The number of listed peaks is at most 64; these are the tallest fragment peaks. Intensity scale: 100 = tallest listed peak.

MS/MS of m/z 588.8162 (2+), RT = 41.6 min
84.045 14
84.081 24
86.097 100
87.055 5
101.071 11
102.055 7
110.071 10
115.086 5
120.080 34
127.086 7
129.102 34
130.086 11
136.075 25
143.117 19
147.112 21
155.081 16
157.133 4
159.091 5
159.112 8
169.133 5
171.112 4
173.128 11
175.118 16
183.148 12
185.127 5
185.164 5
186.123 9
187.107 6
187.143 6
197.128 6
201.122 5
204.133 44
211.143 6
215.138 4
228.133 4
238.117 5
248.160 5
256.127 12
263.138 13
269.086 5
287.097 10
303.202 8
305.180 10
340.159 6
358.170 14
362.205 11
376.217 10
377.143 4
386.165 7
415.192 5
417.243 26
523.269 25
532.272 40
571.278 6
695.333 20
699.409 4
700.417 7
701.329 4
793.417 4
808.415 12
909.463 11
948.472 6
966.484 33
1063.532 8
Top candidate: LPGTID[Carbamidomethyl]FAGTK
Match probability: 75%
Alternatives: n/a
Peaks accounted for:
- 84.08: imm(K-NH3)
- 86.10: imm(L/I)
- 120.08: imm(F)
- 127.09: int(PG-CO)
- 129.10: y1-H2O+
- 130.09: y1-NH3+
- 147.11: y1+
- 155.08: int(PG)
- 183.15: a2+
- 187.14: int(TI-CO)
- 197.13: int(TI-H2O)
- 211.14: b2+
- 215.14: int(TI)
- 238.12: int(PGT-H2O)
- 248.16: y2+
- 256.13: int(PGT)
- 305.18: y3+
- 376.22: y4+
- 523.27: y10-H2O++
- 532.27: y10++
- 695.33: y6+
- 808.42: y7+
- 909.46: y8+
- 948.47: y9-H2O+
- 966.48: y9+
- 1063.53: y10+

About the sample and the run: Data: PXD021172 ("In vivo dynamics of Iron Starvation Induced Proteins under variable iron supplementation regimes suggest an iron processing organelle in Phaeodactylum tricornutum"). This one is from Phaeodactylum tricornutum. Sample details: material: cells. Proteins were digested with trypsin. Which instrument? Q Exactive Plus.